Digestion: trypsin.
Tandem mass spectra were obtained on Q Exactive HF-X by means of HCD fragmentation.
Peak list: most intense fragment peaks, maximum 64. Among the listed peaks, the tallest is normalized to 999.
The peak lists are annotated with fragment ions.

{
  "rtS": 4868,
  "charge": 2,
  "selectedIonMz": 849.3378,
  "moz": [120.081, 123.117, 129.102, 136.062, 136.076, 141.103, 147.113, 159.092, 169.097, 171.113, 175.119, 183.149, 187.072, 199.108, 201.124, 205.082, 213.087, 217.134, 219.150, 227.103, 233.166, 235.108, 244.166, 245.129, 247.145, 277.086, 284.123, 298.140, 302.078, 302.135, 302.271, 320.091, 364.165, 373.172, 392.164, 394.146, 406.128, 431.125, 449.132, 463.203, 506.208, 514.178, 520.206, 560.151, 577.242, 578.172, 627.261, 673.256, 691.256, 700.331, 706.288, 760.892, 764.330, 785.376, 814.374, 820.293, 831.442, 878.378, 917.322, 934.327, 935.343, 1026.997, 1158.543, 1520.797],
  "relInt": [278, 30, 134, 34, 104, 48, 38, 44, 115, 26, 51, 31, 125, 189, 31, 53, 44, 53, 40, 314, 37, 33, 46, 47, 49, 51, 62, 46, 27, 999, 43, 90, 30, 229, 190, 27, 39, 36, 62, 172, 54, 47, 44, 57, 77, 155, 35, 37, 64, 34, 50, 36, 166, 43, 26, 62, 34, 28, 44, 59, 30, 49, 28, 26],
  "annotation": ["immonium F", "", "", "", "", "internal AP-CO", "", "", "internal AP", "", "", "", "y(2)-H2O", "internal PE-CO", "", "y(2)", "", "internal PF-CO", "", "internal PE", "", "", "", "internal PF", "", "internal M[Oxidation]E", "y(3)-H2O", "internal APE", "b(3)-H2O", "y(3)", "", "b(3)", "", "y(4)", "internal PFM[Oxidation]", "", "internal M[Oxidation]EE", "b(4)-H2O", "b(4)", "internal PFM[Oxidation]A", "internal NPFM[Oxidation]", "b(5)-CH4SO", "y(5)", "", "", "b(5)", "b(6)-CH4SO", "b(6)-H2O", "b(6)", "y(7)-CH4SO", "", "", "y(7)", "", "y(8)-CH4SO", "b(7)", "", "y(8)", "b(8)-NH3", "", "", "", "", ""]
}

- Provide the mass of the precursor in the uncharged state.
  Neutral mass: 1696.661 Da; formula: (m/z − 1.00728) × 2.

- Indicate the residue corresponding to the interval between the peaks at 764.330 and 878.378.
  A gap of 114.048 fits asparagine (N), residue mass 114.043.

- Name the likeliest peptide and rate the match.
  DGM[Oxidation]EEIENPFM[Oxidation]APEG (almost certain, 99%)

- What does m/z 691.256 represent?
  It is b(6) at m/z 691.256: the first 6 residues (DGMEEI), charge 1+.

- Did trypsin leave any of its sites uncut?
  Missed sites: 0.

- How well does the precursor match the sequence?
  The m/z should be 849.3371 in theory, so the error is +0.8 ppm.